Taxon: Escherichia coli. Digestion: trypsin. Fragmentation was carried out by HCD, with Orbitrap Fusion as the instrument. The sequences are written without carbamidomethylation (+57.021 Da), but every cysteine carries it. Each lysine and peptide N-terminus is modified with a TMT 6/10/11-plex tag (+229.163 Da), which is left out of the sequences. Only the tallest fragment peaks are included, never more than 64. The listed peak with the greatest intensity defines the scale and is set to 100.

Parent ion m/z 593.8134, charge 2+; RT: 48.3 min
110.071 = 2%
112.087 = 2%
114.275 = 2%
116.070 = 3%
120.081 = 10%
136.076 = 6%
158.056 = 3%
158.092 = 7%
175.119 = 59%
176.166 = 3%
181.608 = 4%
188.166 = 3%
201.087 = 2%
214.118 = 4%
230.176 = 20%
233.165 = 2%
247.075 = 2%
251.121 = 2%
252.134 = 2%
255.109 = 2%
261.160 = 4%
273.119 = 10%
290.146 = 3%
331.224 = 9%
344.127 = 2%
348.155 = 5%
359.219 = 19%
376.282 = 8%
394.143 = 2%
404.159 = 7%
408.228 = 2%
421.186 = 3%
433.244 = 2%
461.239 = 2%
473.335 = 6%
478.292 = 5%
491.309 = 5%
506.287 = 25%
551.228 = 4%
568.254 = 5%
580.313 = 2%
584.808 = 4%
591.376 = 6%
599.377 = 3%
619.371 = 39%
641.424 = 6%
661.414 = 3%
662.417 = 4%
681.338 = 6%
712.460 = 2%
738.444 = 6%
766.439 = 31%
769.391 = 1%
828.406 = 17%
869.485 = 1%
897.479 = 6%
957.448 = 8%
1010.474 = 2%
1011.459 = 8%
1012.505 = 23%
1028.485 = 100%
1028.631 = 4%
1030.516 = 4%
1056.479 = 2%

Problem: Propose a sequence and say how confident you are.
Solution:
#1 EFLFMDR | 99%

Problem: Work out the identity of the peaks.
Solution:
112.087  R-17 immonium
120.081  F immonium
158.092  y1-17
175.119  y1
233.165  int. FL-28
247.075  int. MD
261.160  int. FL
273.119  y2-17
290.146  y2
331.224  a1
359.219  b1
394.143  int. FMD
404.159  y3-17
408.228  int. FLF
421.186  y3
478.292  a2
506.287  b2
551.228  y4-17
568.254  y4
584.808  prec-18(2+)
591.376  a3
619.371  b3
681.338  y5
738.444  a4
766.439  b4
828.406  y6
869.485  a5
897.479  b5
1012.505  b6

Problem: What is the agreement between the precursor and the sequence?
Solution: Calculated m/z 593.8100 implies an error of +5.7 ppm.

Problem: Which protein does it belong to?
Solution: Phosphoenolpyruvate-protein phosphotransferase (ptsI, P08839), residues 298 to 304.

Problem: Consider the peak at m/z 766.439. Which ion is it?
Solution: m/z 766.439 is assigned as b4, that is, the first 4 residues (EFLF), charge 1+.

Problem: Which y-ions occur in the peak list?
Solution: y1, y2, y3, y4, y5 and y6.